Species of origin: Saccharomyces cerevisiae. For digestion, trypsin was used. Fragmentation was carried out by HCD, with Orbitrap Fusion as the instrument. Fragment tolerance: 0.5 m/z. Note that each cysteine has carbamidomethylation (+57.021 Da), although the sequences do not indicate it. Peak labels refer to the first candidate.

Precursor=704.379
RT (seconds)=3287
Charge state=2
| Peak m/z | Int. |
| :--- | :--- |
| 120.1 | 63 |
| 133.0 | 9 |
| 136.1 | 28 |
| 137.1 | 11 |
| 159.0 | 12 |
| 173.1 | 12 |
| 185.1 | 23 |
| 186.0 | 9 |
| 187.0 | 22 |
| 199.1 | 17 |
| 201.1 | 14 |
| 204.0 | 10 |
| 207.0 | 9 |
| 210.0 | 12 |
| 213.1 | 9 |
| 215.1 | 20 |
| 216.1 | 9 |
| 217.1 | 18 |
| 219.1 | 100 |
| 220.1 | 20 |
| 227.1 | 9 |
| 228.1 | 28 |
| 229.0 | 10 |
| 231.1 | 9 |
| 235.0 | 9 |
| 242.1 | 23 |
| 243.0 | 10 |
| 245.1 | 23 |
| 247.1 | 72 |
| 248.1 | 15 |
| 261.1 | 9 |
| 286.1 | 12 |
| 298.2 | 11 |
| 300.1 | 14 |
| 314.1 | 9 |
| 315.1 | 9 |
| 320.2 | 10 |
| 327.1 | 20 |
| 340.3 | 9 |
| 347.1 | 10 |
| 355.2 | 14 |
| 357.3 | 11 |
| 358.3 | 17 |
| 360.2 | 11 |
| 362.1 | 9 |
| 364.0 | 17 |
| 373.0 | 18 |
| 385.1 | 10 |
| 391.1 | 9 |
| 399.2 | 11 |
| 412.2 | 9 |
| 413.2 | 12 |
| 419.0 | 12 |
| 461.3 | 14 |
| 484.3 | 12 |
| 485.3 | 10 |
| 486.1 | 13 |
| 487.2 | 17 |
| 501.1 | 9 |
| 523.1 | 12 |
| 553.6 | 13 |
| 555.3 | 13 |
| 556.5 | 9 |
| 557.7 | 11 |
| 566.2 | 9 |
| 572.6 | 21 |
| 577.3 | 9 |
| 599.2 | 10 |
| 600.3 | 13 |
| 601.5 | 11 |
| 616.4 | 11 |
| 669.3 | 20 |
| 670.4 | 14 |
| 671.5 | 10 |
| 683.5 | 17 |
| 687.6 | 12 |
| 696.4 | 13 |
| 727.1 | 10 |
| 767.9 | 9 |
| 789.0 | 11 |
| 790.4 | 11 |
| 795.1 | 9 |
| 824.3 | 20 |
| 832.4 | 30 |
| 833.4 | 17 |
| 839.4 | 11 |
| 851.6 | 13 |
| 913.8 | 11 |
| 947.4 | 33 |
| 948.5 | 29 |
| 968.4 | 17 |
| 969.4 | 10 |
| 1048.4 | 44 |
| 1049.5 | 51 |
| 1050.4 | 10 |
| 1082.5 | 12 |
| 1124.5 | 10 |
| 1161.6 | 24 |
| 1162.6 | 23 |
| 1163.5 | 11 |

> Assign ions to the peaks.
136.1: immonium Y
185.1: y1
219.1: a2
247.1: b2
298.2: y2
360.2: b3
461.3: b4
484.3: y4
555.3: y5
669.3: y6
832.4: y7
833.4: y7 M+1
947.4: y8
1048.4: y9
1161.6: y10

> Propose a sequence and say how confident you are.
FVLTDYNASVLR(+10.01) [very strong]

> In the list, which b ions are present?
b2, b3 and b4.

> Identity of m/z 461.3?
The ion at m/z 461.3 is b4, corresponding to the first 4 residues (FVLT), charge 1+.

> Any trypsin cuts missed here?
No site was missed.